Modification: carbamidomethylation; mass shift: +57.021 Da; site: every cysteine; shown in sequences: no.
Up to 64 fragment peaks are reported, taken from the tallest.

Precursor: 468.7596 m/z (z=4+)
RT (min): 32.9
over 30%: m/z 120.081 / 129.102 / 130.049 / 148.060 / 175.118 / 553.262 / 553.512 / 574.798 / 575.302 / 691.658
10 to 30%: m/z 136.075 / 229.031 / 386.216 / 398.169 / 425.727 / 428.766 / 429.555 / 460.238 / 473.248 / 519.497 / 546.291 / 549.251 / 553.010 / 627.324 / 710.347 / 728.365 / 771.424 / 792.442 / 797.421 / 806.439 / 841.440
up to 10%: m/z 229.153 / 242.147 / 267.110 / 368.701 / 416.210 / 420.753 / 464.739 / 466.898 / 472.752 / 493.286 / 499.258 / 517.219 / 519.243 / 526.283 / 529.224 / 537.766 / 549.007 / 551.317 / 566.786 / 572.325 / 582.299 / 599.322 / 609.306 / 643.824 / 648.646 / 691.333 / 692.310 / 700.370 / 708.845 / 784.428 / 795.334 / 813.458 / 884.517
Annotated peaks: y1 (148.060), b7 (771.424), b7++ (386.216), b8 (884.517), b9++ (493.286), b15++ (806.439), y1-H2O (130.049)
Suggested sequence: KVKDATQITQGPRSTIE (fairly high)
Modifications: none
Calculated mass: 1871.0112 Da
Precursor mass error: -1.0 ppm
Cleavages seen: 5 of 16
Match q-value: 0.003
Protein's organism: Homo sapiens
Precursor neutral mass: 1871.009 Da
Residues whose order the peaks leave open: K1-Q7, Q10-T15

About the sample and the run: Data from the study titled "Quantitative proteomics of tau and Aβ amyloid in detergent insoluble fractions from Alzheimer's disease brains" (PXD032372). Taxonomy: Homo sapiens. Protein cleavage by Lys-N. Which instrument and fragmentation? Orbitrap Eclipse and HCD.